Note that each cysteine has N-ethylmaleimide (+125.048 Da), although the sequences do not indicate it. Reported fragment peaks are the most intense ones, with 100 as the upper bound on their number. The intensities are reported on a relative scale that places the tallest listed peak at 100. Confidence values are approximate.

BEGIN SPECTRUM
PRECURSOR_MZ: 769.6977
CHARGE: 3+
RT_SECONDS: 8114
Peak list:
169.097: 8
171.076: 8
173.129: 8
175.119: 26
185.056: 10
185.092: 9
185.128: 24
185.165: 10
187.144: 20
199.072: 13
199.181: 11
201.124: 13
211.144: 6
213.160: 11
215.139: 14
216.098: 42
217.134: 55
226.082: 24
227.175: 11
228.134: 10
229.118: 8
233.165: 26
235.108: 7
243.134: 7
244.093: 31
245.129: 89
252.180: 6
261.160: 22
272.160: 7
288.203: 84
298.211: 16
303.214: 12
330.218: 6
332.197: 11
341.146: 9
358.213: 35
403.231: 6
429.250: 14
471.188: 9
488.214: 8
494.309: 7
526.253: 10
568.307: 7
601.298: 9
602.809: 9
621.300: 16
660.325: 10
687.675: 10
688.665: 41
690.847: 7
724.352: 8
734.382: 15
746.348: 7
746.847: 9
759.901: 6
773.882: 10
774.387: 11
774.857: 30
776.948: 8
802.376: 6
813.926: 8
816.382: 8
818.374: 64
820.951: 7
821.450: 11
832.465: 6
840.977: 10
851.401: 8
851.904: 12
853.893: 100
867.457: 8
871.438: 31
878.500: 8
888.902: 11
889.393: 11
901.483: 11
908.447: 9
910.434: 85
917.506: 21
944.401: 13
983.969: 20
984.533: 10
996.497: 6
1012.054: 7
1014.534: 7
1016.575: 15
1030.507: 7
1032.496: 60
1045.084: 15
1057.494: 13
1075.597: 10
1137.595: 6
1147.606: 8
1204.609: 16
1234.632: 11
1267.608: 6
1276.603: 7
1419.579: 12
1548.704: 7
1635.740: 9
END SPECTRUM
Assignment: NEPFIASGGDDGYLHIW[Dioxidation]DLR
How sure: 90%
Matched intensity: 66%; Cleavages seen: 16 of 19; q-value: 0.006; Source protein: Glutamate-rich WD repeat-containing protein 1 (l(2)09851, Q8SYL1); Position in protein: 327-346; Observed mass: 2306.071 Da
Explained peaks:
175.119: y(1)
185.128: internal IA
201.124: internal DL-CO
216.098: a(2)
217.134: internal PF-CO
226.082: b(2)-H2O
229.118: internal DL
233.165: internal FI-CO
244.093: b(2)
245.129: internal PF
261.160: internal FI
272.160: internal IAS
288.203: y(2)
332.197: internal FIA
341.146: b(3)
358.213: internal PFI
403.231: y(3)
429.250: internal PFIA
471.188: b(4)-NH3
488.214: b(4)
601.298: b(5)
602.809: y(9)(2+)
621.300: y(4)
660.325: y(10)(2+)
688.665: y(18)(3+)
734.382: y(5)
746.348: y(12)(2+)
746.847: y(12)(2+) 13C
774.857: y(13)(2+)
816.382: b(8)
818.374: y(14)(2+)
853.893: y(15)(2+)
871.438: y(6)
910.434: y(16)(2+)
983.969: y(17)(2+)
984.533: y(7)
1032.496: y(18)(2+)
1204.609: y(9)
1548.704: y(13)
1635.740: y(14)

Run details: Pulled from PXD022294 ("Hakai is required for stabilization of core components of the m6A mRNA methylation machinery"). Sampled organism(s): Drosophila melanogaster. The sample: strain: S2R+; material: cells; silac mix: Hakai knockdown (heavy) vs lacZ control knockdown (light), forward. Protein digestion was performed with trypsin. Acquired on Q Exactive Plus with HCD.